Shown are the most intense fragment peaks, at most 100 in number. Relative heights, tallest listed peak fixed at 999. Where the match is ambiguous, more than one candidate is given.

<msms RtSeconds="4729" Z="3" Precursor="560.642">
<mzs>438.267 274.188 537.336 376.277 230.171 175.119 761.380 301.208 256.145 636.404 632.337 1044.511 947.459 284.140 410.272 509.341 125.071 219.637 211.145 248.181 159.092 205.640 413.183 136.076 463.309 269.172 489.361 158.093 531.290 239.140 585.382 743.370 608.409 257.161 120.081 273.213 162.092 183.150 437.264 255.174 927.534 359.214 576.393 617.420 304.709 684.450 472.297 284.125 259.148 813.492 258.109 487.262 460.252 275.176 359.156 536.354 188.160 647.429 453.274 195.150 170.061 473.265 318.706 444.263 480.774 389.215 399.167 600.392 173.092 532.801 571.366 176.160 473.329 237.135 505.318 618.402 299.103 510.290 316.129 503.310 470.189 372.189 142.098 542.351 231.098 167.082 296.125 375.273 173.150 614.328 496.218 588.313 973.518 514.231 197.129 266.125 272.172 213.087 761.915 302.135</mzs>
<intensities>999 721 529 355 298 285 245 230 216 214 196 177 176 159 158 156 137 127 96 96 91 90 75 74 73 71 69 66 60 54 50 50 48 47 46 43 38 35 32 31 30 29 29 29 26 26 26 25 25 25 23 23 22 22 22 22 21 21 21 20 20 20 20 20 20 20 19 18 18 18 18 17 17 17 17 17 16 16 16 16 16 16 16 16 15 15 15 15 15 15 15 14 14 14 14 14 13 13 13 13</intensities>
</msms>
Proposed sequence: (+229.16)-AHVVPWETAADVR
Reliability: secure, 99%
Could also be: none
Mods: a TMT 6/10/11-plex tag on the N-terminus | Calculated monoisotopic mass: 1678.8994 Da | Share of listed intensity explained: 73% | Bonds covered: 12 of 12 | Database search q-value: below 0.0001 | Taxon: Mus musculus | Observed mass: 1678.904 Da | Residues the ladder does not order: none
Interpreted peaks:
  158.093 y1-NH3+
  159.092 Imm-W
  173.092 int(TA)
  175.119 y1+
  197.129 int(VP)
  213.087 int(ET-H2O)
  219.637 b2++
  230.171 tag ion
  231.098 int(ET)
  237.135 int(HV)
  256.145 int(PW-CO)
  257.161 y2-NH3+
  258.109 int(AAD)
  269.172 b3++
  273.213 a1+
  274.188 y2+
  284.125 int(ETA-H2O)
  284.140 int(PW)
  301.208 b1+
  302.135 int(ETA)
  316.129 int(WE)
  318.706 b4++
  359.156 int(TAAD)
  372.189 y3-NH3+
  389.215 y3+
  410.272 a2+
  413.183 int(PWE)
  438.267 b2+
  460.252 y4+
  509.341 a3+
  514.231 int(PWET)
  531.290 y5+
  537.336 b3+
  608.409 a4+
  614.328 y6-H2O+
  632.337 y6+
  636.404 b4+
  743.370 y7-H2O+
  761.380 y7+
  947.459 y8+
  1044.511 y9+

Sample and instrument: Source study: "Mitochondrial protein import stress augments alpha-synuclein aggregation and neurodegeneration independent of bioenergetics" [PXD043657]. Organism: Mus musculus. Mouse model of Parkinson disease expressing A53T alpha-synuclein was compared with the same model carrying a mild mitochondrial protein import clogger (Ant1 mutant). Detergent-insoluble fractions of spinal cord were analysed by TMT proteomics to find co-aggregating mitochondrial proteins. Triton X-100 insoluble spinal cord fraction, EasyPep trypsin/Lys-C digestion, TMT labelling, pooled, high-pH reversed-phase fractionation into 8 fractions, 135 min nanoLC gradient, Orbitrap Fusion Lumos, MS2 at 50k resolution. Conditions of this sample: material: spinal cord, Triton X-100 insoluble fraction; extract: 0.5% Triton X-100 insoluble fraction. Digested with trypsin. Mass spectrometer: Orbitrap Fusion Lumos.